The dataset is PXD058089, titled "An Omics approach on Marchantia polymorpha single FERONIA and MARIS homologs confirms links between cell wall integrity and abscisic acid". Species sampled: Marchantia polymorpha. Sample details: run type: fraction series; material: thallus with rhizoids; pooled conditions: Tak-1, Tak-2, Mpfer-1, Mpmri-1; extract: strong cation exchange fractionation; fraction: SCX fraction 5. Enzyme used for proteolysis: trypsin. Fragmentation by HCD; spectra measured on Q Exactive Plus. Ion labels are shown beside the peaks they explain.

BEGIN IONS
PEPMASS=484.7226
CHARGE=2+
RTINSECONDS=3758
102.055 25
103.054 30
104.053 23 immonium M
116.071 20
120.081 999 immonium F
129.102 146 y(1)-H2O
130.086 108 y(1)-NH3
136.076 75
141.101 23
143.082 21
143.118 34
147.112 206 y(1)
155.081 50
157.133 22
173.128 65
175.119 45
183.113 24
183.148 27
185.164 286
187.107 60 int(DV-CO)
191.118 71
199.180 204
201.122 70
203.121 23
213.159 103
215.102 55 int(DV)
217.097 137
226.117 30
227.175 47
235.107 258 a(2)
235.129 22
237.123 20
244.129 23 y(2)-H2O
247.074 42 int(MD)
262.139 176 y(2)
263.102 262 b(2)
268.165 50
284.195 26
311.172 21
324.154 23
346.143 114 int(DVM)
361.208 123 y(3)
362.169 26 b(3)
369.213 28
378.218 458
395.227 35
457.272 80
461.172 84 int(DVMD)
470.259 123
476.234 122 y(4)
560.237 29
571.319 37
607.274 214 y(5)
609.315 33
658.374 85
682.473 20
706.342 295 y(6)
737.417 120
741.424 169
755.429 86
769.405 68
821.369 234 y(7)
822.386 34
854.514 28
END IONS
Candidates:
1. FDVMDVDK (0.99)
PTMs: none | Molecular formula: C42H65N9O15S | Monoisotopic mass: 967.4321 Da | Cleavages seen: 7 of 7 | Precursor neutral mass: 967.431 Da | Order taken from the database: none
Likely co-fragmented peptide: LLGLNPNVK, charge 2, m/z 484.30; its peaks: b(2) 227.175, b(3) 284.195, y(4) 457.272, y(5) 571.319, y(7) 741.424